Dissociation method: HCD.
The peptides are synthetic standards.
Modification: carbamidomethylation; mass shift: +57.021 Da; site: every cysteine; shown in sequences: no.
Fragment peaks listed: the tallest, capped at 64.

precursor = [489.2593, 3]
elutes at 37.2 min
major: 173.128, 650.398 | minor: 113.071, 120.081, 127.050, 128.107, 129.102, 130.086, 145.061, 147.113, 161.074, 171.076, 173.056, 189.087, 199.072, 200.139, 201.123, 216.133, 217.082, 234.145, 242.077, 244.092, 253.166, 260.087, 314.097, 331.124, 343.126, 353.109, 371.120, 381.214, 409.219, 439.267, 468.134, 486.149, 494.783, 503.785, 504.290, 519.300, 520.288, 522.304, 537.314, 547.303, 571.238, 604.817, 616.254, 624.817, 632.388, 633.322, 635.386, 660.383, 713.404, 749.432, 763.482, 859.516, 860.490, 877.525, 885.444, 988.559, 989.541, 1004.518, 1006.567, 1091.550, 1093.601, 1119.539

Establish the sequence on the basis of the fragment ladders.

Taking the precursor at m/z 489.2593 with its charge of 3+, we get a neutral mass of 1464.756 Da.

y series | from C-terminus | start H2O + H+ (19.018):
y1 147.113: +128.095 = K
y2 234.145: +87.032 = S
y3 381.214: +147.069 = F
y4 537.314: +156.100 = R
y5 650.398: +113.084 = L/I
y6 763.482: +113.084 = L/I
y7 877.525: +114.043 = N
y8 1006.567: +129.042 = E
y9 1093.601: +87.034 = S
Whole peptide (MH+) minus the last y ion: 372.16 = maybe W + W

Reading, N- to C-terminus: [gap 372.16]SENLLRFSK (unresolved stretches are given as masses). L = Leu or Ile.

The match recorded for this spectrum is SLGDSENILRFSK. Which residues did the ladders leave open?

SLGD weighs 372.164, for the gap of 372.16.
Whole peptide: calculated 1464.757 Da, measured 1464.756.

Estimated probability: 0.99
Peak labels:
120.08,Imm-F
129.10,y1-H2O
130.09,y1-NH3
145.06,GD-CO internal
147.11,y1
173.06,GD internal
173.13,a2
189.09,SE-CO internal
199.07,SE-H2O internal
201.12,b2
216.13,y2-H2O
217.08,SE internal
234.15,y2
242.08,GDS-H2O internal
244.09,EN internal
260.09,GDS internal
331.12,SEN internal
381.21,y3
439.27,y7++
494.78,y8-H2O++
503.79,y8++
504.29,LRFS internal
519.30,y4-H2O
520.29,y4-NH3
537.31,y4
547.30,y9++
571.24,b6-H2O
604.82,y10++
624.82,y11-NH3++
632.39,y5-H2O
633.32,y11++
650.40,y5
763.48,y6
859.52,y7-H2O
860.49,y7-NH3
877.53,y7
988.56,y8-H2O
989.54,y8-NH3
1006.57,y8
1093.60,y9